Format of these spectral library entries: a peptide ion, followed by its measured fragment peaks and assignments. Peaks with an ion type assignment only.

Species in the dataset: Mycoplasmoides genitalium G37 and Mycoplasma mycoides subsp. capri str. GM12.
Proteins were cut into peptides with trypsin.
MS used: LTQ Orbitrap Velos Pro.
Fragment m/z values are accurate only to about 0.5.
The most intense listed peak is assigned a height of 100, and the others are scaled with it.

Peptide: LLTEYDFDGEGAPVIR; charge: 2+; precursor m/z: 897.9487
(484.35,76) "y4"
(485.45,11) "y4 isotope"
(555.52,11) "y5"
(602.47,14) "b5-H2O"
(612.50,42) "y6"
(613.45,11) "y6 isotope"
(620.44,21) "b5"
(735.46,29) "b6"
(741.54,12) "y7"
(798.62,32) "y8"
(864.46,28) "b7-H2O"
(865.58,10) "b7-H2O isotope"
(882.56,25) "b7"
(883.58,12) "b7 isotope"
(913.61,100) "y9"
(914.54,38) "y9 isotope"
(1060.70,60) "y10"
(1061.77,17) "y10 isotope"
(1165.56,12) "b10-H2O"
(1175.72,65) "y11"
(1176.81,29) "y11 isotope"
(1183.71,25) "b10"
(1184.53,10) "b10 isotope"
(1293.67,28) "b12-H2O"
(1294.78,9) "b12-H2O isotope"
(1311.85,52) "b12"
(1312.90,20) "b12 isotope"
(1338.80,31) "y12"
(1339.82,19) "y12 isotope"
(1467.93,11) "y13"
(1568.95,10) "y14"
(1570.03,11) "y14 isotope"
Est. probability: 99%

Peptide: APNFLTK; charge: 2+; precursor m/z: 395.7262
(141.12,4) "a2"
(147.15,2) "y1"
(169.14,6) "b2"
(248.18,4) "y2"
(283.06,2) "b3"
(311.75,4) "y5 2+"
(360.38,100) "y6 2+"
(387.04,15) "precursor-H2O 2+"
(508.28,7) "y4"
(509.39,2) "y4 isotope"
(543.33,5) "b5"
(622.46,52) "y5"
(626.46,3) "b6-H2O"
(627.47,3) "b6-NH3"
(644.43,5) "b6"
(645.46,2) "b6 isotope"
(719.52,11) "y6"
(720.55,4) "y6 isotope"
Est. probability: 99%

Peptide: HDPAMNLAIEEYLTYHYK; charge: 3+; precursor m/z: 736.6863
(253.00,5) "b2"
(610.34,6) "y4"
(666.34,3) "b6"
(711.43,7) "y5"
(824.35,8) "y6"
(850.35,13) "b8"
(963.52,9) "b9"
(987.52,7) "y7"
(1098.52,3) "y8-H2O"
(1116.61,4) "y8"
(1221.52,5) "b11"
(1245.69,11) "y9"
(1358.78,3) "y10"
(1429.70,14) "y11"
(1898.86,10) "b16"
(1956.03,100) "y16"
(2061.86,6) "b17"
(2071.03,14) "y17"
Est. probability: 99%

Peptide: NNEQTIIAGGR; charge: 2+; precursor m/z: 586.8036
(342.25,13) "y4-H2O"
(358.27,12) "b3"
(360.29,19) "y4"
(473.35,29) "y5"
(474.45,10) "y5 isotope"
(486.10,16) "b4"
(569.45,100) "b5-H2O or y6-NH3"
(682.49,10) "b6-H2O"
(687.66,17) "y7"
(700.47,10) "b6"
(813.62,13) "b7"
(815.61,22) "y8"
(944.67,12) "y9"
Est. probability: 99%